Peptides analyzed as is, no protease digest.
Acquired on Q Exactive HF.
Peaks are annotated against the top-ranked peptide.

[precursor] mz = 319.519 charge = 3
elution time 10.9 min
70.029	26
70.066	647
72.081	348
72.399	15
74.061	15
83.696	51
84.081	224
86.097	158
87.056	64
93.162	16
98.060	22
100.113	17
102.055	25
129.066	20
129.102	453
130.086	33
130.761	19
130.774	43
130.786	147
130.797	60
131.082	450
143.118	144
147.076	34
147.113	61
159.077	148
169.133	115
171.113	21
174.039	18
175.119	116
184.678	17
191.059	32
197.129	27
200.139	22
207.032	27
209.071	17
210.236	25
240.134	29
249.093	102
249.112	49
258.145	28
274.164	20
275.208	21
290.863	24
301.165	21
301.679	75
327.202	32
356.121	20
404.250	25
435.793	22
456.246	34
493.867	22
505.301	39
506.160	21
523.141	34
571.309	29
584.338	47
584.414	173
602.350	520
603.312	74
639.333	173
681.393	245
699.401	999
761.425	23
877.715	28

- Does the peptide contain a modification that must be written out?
  No.

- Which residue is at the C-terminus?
  K, that is, lysine.

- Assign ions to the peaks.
  - 147.11: y1
- 74.06: y1^2
- 404.25: y3
- 505.30: y4
- 602.35: y5
- 301.68: y5^2
- 699.40: y6
- 159.08: b2
- 258.15: b3
- 681.39: b7
- 129.10: y1-H2O
- 130.09: y1-NH3
- 584.34: y5-H2O
- 240.13: b3-H2O
- 131.08: a2
- 143.12: internal AV-CO
- 169.13: internal VP-CO
- 171.11: internal AV
- 197.13: internal VP
- 327.20: internal PTK
- 456.25: internal PTKE
- 70.07: Imm-P
- 72.08: Imm-V
- 84.08: Imm-K-NH3
- 102.06: Imm-E

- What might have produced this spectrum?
  SAVPPTKEK
Probability: 0.99

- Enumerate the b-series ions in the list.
  b2, b3 and b7.

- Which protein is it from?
  Ankyrin repeat and KH domain-containing protein 1 (ANKHD1, Q8IWZ3), residues 2022 to 2030.